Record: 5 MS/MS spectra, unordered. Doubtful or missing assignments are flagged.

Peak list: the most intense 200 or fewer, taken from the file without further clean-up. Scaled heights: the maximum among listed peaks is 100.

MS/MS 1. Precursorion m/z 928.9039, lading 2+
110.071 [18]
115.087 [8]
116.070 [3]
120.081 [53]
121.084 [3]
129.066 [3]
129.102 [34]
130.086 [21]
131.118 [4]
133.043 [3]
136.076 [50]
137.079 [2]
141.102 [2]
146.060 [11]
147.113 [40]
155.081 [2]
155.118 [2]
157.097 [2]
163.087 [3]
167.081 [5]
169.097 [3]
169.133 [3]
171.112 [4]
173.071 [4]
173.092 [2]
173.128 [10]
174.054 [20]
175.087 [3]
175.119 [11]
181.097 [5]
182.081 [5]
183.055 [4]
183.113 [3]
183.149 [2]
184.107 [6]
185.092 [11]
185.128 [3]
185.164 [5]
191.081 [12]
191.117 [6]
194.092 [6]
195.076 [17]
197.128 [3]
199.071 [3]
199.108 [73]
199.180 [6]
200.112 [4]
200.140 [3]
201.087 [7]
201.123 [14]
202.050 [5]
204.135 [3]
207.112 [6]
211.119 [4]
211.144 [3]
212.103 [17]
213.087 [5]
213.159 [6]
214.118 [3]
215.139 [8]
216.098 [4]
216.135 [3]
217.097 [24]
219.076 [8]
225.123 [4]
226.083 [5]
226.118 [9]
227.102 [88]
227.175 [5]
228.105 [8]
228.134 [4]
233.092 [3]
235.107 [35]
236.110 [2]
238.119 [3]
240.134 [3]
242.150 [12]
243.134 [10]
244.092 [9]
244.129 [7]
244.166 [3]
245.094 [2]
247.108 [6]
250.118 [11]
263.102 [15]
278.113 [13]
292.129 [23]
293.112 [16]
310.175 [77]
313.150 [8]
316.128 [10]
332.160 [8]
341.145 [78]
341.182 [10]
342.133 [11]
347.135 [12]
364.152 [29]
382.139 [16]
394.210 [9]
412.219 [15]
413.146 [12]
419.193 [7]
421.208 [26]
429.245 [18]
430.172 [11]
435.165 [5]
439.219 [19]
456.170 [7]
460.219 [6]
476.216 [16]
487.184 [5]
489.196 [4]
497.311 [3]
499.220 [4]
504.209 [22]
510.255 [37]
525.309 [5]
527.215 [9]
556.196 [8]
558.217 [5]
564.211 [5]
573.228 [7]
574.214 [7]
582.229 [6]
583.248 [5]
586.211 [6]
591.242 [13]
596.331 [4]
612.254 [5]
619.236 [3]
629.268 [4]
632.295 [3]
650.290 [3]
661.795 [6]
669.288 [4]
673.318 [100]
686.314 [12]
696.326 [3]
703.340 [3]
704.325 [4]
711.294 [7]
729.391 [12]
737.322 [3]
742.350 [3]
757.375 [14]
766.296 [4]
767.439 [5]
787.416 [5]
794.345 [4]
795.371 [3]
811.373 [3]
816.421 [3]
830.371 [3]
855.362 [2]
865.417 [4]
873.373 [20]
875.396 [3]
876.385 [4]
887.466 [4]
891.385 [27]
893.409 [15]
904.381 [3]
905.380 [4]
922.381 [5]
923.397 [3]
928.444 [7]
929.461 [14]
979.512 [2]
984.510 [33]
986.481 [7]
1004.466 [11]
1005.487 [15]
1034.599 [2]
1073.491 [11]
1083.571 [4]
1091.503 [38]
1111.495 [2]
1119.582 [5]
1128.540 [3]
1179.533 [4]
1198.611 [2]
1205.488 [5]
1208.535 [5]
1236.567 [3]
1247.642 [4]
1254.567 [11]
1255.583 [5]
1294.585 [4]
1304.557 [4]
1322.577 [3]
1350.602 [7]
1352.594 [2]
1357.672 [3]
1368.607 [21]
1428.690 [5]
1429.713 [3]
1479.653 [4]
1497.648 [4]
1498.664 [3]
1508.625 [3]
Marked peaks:
147.113 y1 +K
310.175 y2 +Y
439.219 y3 +E
510.255 y4 +A
673.318 y5 +Y
891.385 y6 +W(diox)
1004.466 y7 +I
1091.503 y8 +S
1254.567 y9 +Y
1368.607 y10 +N
1497.648 y11 +E
855.362 y13²⁺ +DP
263.102 b2 +FD
489.196 b4 +PE
766.296 b6 +NY
129.102 y1-H2O
130.086 y1-NH3
421.208 y3-H2O
873.373 y6-H2O
1073.491 y8-H2O
1236.567 y9-H2O
1350.602 y10-H2O
1479.653 y11-H2O
586.211 b5-NH3
235.107 a2
332.160 a3
341.145 int. PEN
364.152 int. YAE
419.193 int. SIW(diox)
456.170 int. DPEN
504.209 int. PENY
527.215 int. YAEY
591.242 int. PENYS
704.325 int. PENYSI
120.081 imm F
136.076 imm Y
121.084 imm F+i
137.079 imm Y+i
236.110 a2+i
Likeliest peptide: FDPENYSIW(diox)YAEYK
P(correct): 90%
Monoisotopic mass: 1855.7941 Da
Intensity explained: 42%

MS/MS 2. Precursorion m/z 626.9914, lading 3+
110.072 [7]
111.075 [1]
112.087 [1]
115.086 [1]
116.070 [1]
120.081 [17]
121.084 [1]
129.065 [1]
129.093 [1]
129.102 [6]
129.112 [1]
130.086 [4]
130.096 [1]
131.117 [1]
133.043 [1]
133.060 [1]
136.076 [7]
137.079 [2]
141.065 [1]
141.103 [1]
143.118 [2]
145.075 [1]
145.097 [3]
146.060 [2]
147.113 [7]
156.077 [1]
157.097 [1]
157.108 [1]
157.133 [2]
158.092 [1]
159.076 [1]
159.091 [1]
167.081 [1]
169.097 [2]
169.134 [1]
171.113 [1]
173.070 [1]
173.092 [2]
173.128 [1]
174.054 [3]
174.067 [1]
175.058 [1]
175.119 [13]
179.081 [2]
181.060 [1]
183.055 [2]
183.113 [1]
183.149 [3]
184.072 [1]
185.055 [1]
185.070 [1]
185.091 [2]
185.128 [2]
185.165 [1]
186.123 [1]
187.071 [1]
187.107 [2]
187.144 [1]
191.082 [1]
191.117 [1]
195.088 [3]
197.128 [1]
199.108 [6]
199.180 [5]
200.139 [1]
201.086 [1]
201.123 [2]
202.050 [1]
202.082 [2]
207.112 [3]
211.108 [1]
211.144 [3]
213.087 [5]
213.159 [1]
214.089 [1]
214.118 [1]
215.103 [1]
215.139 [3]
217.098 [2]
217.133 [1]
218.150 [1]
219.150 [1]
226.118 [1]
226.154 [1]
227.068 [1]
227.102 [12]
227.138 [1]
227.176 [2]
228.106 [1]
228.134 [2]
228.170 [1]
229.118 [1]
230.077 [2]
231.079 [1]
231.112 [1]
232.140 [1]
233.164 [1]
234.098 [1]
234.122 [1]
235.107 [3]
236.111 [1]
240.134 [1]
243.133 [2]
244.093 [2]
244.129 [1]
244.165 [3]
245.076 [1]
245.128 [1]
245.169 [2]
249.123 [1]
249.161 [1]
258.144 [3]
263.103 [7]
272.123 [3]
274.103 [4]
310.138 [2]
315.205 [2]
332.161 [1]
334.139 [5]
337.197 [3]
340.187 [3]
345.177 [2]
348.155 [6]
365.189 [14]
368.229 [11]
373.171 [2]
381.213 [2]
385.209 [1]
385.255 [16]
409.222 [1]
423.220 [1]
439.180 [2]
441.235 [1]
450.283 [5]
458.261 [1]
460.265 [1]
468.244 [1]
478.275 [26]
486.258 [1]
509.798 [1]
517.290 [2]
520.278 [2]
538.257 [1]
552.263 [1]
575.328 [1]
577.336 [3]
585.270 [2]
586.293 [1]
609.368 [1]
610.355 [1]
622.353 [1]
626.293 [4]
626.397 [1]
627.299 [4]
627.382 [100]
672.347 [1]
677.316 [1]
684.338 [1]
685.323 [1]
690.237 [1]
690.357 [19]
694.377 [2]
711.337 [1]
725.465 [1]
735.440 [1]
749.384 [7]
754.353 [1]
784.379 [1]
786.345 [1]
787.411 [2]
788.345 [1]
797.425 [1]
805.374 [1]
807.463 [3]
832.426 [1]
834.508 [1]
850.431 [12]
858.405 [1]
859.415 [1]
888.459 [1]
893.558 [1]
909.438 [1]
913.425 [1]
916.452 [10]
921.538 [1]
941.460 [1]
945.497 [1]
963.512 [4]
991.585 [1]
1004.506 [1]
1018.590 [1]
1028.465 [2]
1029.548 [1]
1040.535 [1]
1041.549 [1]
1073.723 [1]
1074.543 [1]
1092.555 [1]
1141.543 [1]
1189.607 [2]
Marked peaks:
147.113 y1 +K
577.336 y4 +VLW(diox)
749.384 y6 +GD
850.431 y7 +T
963.512 y8 +I
1092.555 y9 +E
1189.607 y10 +P
195.088 b2 +HG
365.189 b4 +GL
478.275 b5 +L
575.328 b6 +P
690.357 b7 +D
787.411 b8 +P
916.452 b9 +E
1029.548 b10 +I
129.102 y1-H2O
130.086 y1-NH3
348.155 y2-NH3
832.426 y7-H2O
945.497 y8-H2O
1074.543 y9-H2O
234.098 b3-H2O
460.265 b5-H2O
672.347 b7-H2O
337.197 a4
450.283 a5
888.459 a9
228.134 int. GGL
272.123 int. GDV
274.103 int. TGD
310.138 int. PDP
340.187 int. PEI
373.171 int. TGDV
385.209 int. GDVL
423.220 int. LPDP
439.180 int. PDPE
441.235 int. PEIT
552.263 int. PDPEI
110.072 imm H
159.091 imm W
111.075 imm H+i
Likeliest peptide: HGGLLPDPEITGDVLW(diox)K
P(correct): 85%
Monoisotopic mass: 1877.9523 Da
Intensity explained: 31%

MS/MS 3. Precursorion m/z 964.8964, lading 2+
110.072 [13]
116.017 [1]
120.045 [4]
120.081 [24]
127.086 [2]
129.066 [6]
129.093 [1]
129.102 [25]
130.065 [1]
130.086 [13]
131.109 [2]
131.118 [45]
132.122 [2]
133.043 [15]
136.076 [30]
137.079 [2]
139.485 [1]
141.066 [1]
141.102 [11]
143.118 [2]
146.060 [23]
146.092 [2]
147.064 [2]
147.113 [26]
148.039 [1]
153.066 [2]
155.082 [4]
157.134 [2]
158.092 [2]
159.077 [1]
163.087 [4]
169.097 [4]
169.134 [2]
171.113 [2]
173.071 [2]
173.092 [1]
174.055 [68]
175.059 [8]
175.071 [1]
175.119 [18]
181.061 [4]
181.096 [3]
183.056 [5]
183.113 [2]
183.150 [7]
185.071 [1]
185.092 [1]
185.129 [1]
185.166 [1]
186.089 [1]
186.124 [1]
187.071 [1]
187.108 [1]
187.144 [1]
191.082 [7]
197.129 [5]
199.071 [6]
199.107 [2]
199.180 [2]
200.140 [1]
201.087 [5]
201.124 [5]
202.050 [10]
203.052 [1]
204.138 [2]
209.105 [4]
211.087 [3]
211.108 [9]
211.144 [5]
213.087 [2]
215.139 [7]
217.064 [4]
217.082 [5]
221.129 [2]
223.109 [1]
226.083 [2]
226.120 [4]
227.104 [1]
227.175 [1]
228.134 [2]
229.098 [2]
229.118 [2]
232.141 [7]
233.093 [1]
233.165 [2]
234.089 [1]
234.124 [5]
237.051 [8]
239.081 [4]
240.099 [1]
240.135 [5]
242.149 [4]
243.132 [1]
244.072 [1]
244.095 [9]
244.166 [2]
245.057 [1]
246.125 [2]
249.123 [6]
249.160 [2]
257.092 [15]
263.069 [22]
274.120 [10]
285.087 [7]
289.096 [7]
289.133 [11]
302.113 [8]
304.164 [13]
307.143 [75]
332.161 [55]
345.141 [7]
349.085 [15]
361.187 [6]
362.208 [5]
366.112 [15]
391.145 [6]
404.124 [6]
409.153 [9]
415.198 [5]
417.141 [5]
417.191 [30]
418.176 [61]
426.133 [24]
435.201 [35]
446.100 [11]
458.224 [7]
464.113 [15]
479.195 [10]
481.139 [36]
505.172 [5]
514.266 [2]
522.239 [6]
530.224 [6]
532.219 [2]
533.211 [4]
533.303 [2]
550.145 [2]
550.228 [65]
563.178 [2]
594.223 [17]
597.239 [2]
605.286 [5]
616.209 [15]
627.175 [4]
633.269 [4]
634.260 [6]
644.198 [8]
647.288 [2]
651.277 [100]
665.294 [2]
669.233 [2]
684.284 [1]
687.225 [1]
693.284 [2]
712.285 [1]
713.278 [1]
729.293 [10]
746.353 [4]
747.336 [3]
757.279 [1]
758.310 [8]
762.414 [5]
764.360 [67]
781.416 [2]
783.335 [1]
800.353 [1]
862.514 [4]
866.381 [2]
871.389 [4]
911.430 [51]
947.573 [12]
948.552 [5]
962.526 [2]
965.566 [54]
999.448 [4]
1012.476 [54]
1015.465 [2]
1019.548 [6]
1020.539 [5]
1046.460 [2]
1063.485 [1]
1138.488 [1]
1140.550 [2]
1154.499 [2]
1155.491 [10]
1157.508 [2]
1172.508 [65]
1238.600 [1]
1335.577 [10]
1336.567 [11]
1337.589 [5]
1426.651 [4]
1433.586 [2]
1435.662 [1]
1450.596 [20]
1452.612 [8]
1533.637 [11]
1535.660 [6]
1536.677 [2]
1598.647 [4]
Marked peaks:
147.113 y1 +K
307.143 y2 +C(cam)
435.201 y3 +Q
550.228 y4 +D
651.277 y5 +T
764.360 y6 +L
911.430 y7 +F
1012.476 y8 +T
1172.508 y9 +C(cam)
1335.577 y10 +Y
1450.596 y11 +D
332.161 b2 +IW(diox)
479.195 b3 +M(ox)
594.223 b4 +D
757.279 b5 +Y
129.102 y1-H2O
130.086 y1-NH3
289.133 y2-H2O
417.191 y3-H2O
418.176 y3-NH3
532.219 y4-H2O
633.269 y5-H2O
746.353 y6-H2O
747.336 y6-NH3
1154.499 y9-H2O
1155.491 y9-NH3
1533.637 y12-CH4SO
415.198 b3-CH4SO
530.224 b4-CH4SO
693.284 b5-CH4SO
304.164 a2
729.293 a5
187.144 int. LT-CO
197.129 int. LT-H2O
199.071 int. TD-H2O
215.139 int. LT
217.082 int. TD
221.129 int. TF-CO
244.095 int. DQ
249.123 int. TF
263.069 int. M(ox)D
289.096 int. QC(cam)
345.141 int. TDQ
362.208 int. TFL
366.112 int. W(diox)M(ox)
391.145 int. C(cam)TF-H2O
404.124 int. DQC(cam)
409.153 int. C(cam)TF
426.133 int. M(ox)DY
458.224 int. LTDQ
481.139 int. W(diox)M(ox)D
505.172 int. TDQC(cam)
522.239 int. C(cam)TFL
644.198 int. W(diox)M(ox)DY
120.081 imm F
133.043 imm C(cam)
136.076 imm Y
137.079 imm Y+i
Likeliest peptide: IW(diox)M(ox)DYC(cam)TFLTDQC(cam)K
P(correct): 90%
Monoisotopic mass: 1927.7791 Da
Intensity explained: 61%

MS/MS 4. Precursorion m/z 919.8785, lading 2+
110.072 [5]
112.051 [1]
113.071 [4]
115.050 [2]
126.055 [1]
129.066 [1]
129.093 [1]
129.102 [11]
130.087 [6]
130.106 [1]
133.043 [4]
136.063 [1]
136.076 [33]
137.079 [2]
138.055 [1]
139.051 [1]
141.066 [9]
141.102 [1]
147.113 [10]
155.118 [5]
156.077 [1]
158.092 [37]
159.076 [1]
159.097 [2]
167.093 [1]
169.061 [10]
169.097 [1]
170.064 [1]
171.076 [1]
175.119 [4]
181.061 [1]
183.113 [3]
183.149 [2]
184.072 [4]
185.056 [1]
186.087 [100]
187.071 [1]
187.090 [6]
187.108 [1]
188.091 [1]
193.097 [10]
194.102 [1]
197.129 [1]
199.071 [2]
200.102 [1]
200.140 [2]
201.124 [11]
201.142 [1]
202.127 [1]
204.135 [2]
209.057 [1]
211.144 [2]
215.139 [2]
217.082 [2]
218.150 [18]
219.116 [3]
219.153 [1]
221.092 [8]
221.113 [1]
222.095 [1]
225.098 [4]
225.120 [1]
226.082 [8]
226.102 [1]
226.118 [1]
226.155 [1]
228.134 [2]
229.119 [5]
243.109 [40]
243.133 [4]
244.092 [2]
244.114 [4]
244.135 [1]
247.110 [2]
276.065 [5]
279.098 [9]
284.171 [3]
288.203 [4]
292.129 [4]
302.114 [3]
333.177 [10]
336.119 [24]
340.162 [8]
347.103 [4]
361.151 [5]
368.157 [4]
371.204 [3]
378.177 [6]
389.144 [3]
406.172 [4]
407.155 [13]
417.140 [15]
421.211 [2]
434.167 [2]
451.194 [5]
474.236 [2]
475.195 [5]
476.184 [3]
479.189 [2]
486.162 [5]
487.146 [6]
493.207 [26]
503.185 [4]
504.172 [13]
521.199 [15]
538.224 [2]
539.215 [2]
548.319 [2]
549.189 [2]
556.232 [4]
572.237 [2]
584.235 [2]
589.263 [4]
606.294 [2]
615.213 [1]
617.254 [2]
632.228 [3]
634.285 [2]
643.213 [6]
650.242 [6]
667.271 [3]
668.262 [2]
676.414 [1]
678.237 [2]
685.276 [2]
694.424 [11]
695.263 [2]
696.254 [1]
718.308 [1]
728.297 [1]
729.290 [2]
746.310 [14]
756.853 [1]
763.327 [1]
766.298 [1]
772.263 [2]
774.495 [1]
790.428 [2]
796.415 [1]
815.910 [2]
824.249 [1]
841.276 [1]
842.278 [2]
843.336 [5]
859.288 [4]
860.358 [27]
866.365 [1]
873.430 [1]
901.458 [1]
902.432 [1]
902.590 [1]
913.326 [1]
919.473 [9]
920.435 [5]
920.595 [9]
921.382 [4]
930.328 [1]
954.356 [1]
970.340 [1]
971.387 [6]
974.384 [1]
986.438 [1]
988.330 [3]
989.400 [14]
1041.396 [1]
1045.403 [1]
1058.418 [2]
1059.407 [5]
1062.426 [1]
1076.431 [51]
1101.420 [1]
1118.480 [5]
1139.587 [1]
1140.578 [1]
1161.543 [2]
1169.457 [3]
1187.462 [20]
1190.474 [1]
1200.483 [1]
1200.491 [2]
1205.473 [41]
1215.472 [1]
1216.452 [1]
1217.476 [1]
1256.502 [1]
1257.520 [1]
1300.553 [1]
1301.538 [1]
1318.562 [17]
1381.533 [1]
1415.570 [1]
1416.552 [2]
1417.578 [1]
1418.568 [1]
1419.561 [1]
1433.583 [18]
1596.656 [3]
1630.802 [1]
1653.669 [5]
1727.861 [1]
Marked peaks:
147.113 y1 +K
218.150 y2 +A
333.177 y3 +D
493.207 y4 +C(cam)
746.310 y7 +N(-nh3)GV
860.358 y8 +N
989.400 y9 +E
1076.431 y10 +S
1205.473 y11 +E
1318.562 y12 +I
1433.583 y13 +D
1596.656 y14 +Y
1653.669 y15 +G
186.087 b2 +NA
243.109 b3 +G
406.172 b4 +Y
521.199 b5 +D
634.285 b6 +I
763.327 b7 +E
129.102 y1-H2O
130.087 y1-NH3
200.140 y2-H2O
201.124 y2-NH3
475.195 y4-H2O
476.184 y4-NH3
728.297 y7-H2O
729.290 y7-NH3
843.336 y8-NH3
971.387 y9-H2O
1058.418 y10-H2O
1059.407 y10-NH3
1187.462 y11-H2O
1300.553 y12-H2O
1301.538 y12-NH3
1415.570 y13-H2O
1416.552 y13-NH3
169.061 b2-NH3
225.098 b3-H2O
226.082 b3-NH3
389.144 b4-NH3
503.185 b5-H2O
504.172 b5-NH3
617.254 b6-NH3
158.092 a2
378.177 a4
129.066 int. AG
159.076 int. DA-CO
187.071 int. DA
193.097 int. GY-CO
199.071 int. ES-H2O
215.139 int. IE-CO
217.082 int. ES
221.092 int. GY
229.119 int. DI
243.133 int. IE
244.092 int. EN
276.065 int. C(cam)D
279.098 int. YD
292.129 int. AGY
336.119 int. GYD
347.103 int. C(cam)DA
368.157 int. NN(-nh3)GV
407.155 int. AGYD
133.043 imm C(cam)
136.076 imm Y
130.106 y1-H2O+i
137.079 imm Y+i
159.097 a2+i
170.064 b2-NH3+i
187.090 b2+i
188.091 b2+2i
194.102 int. GY-CO+i
201.142 y2-H2O+i
202.127 y2-NH3+i
219.153 y2+i
222.095 int. GY+i
226.102 b3-H2O+i
244.114 b3+i
244.135 int. IE+i
Likeliest peptide: NAGYDIESENN(-nh3)GVC(cam)DAK
P(correct): 65%
Alternative assignments: NAGYDIESEN(-nh3)NGVC(cam)DAK, probability 5%
The fragments leave the site open.

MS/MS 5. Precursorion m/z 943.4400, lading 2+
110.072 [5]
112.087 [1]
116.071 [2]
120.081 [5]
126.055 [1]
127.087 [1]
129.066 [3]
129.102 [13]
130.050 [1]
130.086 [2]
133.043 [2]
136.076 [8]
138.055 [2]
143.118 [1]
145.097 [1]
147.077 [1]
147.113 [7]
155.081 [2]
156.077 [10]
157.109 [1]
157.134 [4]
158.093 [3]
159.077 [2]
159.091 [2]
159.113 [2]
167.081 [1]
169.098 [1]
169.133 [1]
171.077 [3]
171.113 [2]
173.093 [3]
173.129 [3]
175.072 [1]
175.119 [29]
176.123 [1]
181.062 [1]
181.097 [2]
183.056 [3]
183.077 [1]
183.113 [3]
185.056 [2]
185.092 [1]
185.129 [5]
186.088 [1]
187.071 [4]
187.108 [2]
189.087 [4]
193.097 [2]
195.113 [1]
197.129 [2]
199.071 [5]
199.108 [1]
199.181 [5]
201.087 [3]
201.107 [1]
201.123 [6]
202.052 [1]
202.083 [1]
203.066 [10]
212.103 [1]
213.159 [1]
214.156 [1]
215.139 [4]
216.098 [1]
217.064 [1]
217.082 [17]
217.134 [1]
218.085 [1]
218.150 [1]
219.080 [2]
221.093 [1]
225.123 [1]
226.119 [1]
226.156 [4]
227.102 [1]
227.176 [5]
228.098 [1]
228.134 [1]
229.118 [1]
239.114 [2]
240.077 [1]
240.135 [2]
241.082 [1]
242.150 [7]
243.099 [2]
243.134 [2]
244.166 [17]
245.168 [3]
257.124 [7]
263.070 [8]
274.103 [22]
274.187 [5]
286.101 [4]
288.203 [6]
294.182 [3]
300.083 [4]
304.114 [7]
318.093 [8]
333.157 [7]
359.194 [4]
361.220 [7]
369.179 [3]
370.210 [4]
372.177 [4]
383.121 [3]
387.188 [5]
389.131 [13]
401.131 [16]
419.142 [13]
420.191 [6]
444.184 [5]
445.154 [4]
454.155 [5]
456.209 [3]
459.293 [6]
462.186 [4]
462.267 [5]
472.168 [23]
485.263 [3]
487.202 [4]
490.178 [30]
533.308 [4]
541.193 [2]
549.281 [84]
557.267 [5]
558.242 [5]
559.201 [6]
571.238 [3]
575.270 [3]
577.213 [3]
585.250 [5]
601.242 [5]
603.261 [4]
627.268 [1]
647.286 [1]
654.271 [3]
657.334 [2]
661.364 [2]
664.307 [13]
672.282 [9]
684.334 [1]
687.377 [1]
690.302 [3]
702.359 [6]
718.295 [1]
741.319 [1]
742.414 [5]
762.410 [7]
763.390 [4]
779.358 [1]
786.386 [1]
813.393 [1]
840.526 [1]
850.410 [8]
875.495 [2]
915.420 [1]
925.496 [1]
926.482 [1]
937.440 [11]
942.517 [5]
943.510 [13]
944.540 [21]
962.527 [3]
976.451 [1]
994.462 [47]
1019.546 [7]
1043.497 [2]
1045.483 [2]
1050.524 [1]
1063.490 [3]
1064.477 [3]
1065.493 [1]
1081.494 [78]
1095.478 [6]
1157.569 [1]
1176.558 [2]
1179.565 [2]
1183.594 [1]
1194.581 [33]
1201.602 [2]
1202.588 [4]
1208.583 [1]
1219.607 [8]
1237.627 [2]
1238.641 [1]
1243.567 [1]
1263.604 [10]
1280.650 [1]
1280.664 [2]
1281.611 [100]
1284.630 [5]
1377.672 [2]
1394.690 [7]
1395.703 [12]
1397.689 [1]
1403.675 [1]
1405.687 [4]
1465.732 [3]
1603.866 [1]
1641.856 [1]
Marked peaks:
175.119 y1 +R
274.187 y2 +V
361.220 y3 +S
549.281 y5 +GM
664.307 y6 +D
850.410 y8 +SV
937.440 y9 +S
994.462 y10 +G
1081.494 y11 +S
1194.581 y12 +L
1281.611 y13 +S
1394.690 y14 +I
1465.732 y15 +A
217.082 b2 +TD
304.114 b3 +S
419.142 b4 +D
490.178 b5 +A
603.261 b6 +I
157.109 y1-H2O
158.093 y1-NH3
647.286 y6-NH3
976.451 y10-H2O
1063.490 y11-H2O
1064.477 y11-NH3
1176.558 y12-H2O
1263.604 y13-H2O
1377.672 y14-NH3
199.071 b2-H2O
286.101 b3-H2O
401.131 b4-H2O
472.168 b5-H2O
585.250 b6-H2O
672.282 b7-H2O
189.087 a2
462.186 a5
575.270 a6
147.077 int. SS-CO
157.134 int. AI-CO
159.077 int. DA-CO
159.113 int. SV-CO
169.098 int. SV-H2O
173.129 int. IS-CO
175.072 int. SS
183.113 int. IS-H2O
185.056 int. DS-H2O
185.129 int. AI
187.071 int. DA
187.108 int. SV
201.123 int. IS
203.066 int. DS
219.080 int. MS
274.103 int. SDA
300.083 int. DSD-H2O
318.093 int. DSD
387.188 int. SDAI
389.131 int. DSDA
112.087 imm R-NH3
176.123 y1+i
218.085 b2+i
1395.703 y14+i
Likeliest peptide: TDSDAISLSGSSVDGMSVR via the M+2 peak
P(correct): 99%
Monoisotopic mass: 1882.8578 Da
Intensity explained: 62%

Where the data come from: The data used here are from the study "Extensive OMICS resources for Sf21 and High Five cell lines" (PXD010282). Organisms in this study: Spodoptera frugiperda and Trichoplusia ni. Cleaved with trypsin. Processing: isotope clusters collapsed and converted to charge 1; other peaks left as measured.